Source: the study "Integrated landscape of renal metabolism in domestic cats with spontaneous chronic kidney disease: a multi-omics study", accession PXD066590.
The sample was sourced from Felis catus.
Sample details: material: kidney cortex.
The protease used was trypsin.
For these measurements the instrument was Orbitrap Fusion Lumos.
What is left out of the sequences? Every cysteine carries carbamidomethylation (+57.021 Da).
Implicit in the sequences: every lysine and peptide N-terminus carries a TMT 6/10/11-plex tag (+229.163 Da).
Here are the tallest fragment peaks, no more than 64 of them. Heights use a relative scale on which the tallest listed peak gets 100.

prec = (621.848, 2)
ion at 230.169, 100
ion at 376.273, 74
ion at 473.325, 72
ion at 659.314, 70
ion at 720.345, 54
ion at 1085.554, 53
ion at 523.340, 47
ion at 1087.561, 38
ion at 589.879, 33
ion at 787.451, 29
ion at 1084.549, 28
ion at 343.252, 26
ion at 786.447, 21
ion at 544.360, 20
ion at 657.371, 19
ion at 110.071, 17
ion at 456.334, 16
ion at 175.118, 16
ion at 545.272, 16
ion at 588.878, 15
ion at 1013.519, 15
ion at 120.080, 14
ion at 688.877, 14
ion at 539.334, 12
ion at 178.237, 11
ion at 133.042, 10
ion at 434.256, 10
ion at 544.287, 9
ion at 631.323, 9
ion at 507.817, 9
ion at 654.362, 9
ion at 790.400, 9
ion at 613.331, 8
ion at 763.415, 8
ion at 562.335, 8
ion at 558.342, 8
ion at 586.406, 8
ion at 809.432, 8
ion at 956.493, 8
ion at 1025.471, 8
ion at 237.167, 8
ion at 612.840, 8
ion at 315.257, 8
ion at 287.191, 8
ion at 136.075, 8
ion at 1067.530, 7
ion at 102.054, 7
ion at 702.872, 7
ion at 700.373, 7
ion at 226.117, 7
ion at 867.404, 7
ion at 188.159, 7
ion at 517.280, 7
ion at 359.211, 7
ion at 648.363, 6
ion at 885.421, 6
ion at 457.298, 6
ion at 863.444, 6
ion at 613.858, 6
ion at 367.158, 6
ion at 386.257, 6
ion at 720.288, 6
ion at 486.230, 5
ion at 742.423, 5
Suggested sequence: GFGNDFK - fairly high, 85%; something unlisted - very low, 15%
Modifications: only the fixed ones
Molecular formula: C52[13C]8H89N11[15N]2O15
Calculated monoisotopic mass: 1241.6810 Da
Cleavages seen: 4 of 6
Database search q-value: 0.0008
Order not fixed by the main ion series: G3-D5
Fragment ions:
ion at 230.169, 100 tag ion
ion at 376.273, 74 y1+
ion at 473.325, 72 ?
ion at 659.314, 70 ?
ion at 720.345, 54 b5+
ion at 1085.554, 53 ?
ion at 523.340, 47 y2+
ion at 1087.561, 38 ?
ion at 589.879, 33 ?
ion at 787.451, 29 ?
ion at 1084.549, 28 ?
ion at 343.252, 26 ?
ion at 786.447, 21 ?
ion at 544.360, 20 ?
ion at 657.371, 19 ?
ion at 110.071, 17 ?
ion at 456.334, 16 ?
ion at 175.118, 16 ?
ion at 545.272, 16 ?
ion at 588.878, 15 ?
ion at 1013.519, 15 ?
ion at 120.080, 14 imm F
ion at 688.877, 14 ?
ion at 539.334, 12 ?
ion at 178.237, 11 ?
ion at 133.042, 10 ?
ion at 434.256, 10 b2+
ion at 544.287, 9 ?
ion at 631.323, 9 ?
ion at 507.817, 9 ?
ion at 654.362, 9 ?
ion at 790.400, 9 ?
ion at 613.331, 8 parent-NH3++
ion at 763.415, 8 ?
ion at 562.335, 8 ?
ion at 558.342, 8 ?
ion at 586.406, 8 ?
ion at 809.432, 8 y5+
ion at 956.493, 8 y6+
ion at 1025.471, 8 ?
ion at 237.167, 8 ?
ion at 612.840, 8 parent-H2O++
ion at 315.257, 8 ?
ion at 287.191, 8 b1+
ion at 136.075, 8 ?
ion at 1067.530, 7 ?
ion at 102.054, 7 ?
ion at 702.872, 7 ?
ion at 700.373, 7 ?
ion at 226.117, 7 ?
ion at 867.404, 7 b6+
ion at 188.159, 7 ?
ion at 517.280, 7 ?
ion at 359.211, 7 ?
ion at 648.363, 6 ?
ion at 885.421, 6 ?
ion at 457.298, 6 ?
ion at 863.444, 6 ?
ion at 613.858, 6 ?
ion at 367.158, 6 ?
ion at 386.257, 6 ?
ion at 720.288, 6 ?
ion at 486.230, 5 ?
ion at 742.423, 5 ?